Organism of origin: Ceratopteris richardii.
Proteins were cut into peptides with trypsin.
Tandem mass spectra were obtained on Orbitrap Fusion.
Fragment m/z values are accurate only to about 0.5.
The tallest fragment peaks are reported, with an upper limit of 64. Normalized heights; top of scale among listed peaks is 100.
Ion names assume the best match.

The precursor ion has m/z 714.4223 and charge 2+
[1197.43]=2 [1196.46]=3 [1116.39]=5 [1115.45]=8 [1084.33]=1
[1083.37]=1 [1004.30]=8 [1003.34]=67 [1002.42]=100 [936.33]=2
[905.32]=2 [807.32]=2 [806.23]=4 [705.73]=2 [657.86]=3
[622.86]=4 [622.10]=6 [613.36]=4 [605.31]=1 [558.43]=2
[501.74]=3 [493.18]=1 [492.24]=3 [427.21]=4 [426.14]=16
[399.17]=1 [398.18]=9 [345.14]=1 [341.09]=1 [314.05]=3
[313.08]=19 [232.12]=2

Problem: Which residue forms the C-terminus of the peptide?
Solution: The residue is arginine (R).

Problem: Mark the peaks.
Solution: y3 = 345.14; y4 = 492.24; y9 = 1002.42; y9^2 = 501.74; y10 = 1115.45; y10^2 = 558.43; y12^2 = 657.86; b3 = 313.08; b4 = 426.14; b9 = 936.33; b10 = 1083.37; b11 = 1196.46; y11-H2O^2 = 613.36; a4 = 398.18; b4 13C = 427.21; y9 13C = 1003.34; b10 13C = 1084.33; y10 13C = 1116.39; b11 13C = 1197.43

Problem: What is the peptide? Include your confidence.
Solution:
* IAQIPVSNLFLGR (prob. 99%)